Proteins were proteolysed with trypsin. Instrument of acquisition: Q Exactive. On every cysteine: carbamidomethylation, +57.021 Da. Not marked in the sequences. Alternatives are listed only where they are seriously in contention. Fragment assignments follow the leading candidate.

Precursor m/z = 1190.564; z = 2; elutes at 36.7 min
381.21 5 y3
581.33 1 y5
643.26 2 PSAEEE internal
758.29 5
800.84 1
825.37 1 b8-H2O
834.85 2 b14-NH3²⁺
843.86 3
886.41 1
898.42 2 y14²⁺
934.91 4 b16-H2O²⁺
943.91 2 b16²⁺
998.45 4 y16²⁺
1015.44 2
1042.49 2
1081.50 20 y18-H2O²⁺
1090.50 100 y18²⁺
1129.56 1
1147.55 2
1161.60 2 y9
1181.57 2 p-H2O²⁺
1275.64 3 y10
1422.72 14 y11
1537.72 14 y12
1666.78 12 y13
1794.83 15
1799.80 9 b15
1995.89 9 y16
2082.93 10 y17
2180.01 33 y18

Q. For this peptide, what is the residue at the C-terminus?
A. K, lysine.

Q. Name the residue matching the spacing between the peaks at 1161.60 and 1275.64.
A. Observed difference: 114.04. Matching residue: asparagine (N). Residue mass: 114.04.

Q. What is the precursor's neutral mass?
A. Using (m/z − 1.00728) × 2, the mass is 2379.113 Da.

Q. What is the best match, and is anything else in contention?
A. SIPSAEEEDFNYRFNSISFK
Assignment confidence: 0.99

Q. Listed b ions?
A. b15 and b16.

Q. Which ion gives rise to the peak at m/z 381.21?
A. The peak at m/z 381.21 belongs to y3, i.e. the last 3 residues (SFK), charge 1+.